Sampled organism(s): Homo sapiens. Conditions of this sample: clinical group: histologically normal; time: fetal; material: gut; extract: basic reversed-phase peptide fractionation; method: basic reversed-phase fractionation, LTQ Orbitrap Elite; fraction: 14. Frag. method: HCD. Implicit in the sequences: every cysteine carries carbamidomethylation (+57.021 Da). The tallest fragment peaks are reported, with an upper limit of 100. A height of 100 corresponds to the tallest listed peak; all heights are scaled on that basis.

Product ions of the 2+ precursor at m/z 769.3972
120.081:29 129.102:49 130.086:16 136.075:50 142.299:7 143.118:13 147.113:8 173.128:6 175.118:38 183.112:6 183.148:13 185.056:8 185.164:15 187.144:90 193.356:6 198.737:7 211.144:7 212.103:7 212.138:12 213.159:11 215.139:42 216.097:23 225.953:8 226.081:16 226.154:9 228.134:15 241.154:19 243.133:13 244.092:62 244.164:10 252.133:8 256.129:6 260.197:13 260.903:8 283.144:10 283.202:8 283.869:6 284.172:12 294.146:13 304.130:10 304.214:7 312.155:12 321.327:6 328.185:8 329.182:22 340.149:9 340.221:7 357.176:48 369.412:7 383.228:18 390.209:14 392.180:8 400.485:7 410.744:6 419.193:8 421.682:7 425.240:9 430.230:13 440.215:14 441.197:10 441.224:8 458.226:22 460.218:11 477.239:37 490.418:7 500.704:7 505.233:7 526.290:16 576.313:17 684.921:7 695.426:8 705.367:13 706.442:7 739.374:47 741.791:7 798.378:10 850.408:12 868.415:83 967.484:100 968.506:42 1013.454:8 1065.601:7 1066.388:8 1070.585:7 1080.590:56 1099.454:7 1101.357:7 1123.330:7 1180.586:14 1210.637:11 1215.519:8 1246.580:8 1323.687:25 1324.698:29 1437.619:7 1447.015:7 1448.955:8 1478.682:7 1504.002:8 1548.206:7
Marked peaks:
Imm-Y 136.08
y1 175.12
internal-LV-CO 185.16
a2 187.14
internal-LV 213.16
b2 215.14
internal-TN 216.10
internal-NE-H2O 226.08
internal-LN 228.13
internal-EL 243.13
internal-NE 244.09
b3-NH3 312.16
b3 329.18
internal-LNE 357.18
y3 390.21
internal-VEY 392.18
a4 430.23
b4-H2O 440.22
b4-NH3 441.20
b4 458.23
y4-NH3 460.22
y4 477.24
y5 576.31
y6 739.37
y7-H2O 850.41
y7 868.42
y8 967.48
Best match: TLNELVEYVSTNR (99%)
Calculated mass: 1536.7784 Da; Measured neutral mass: 1536.780 Da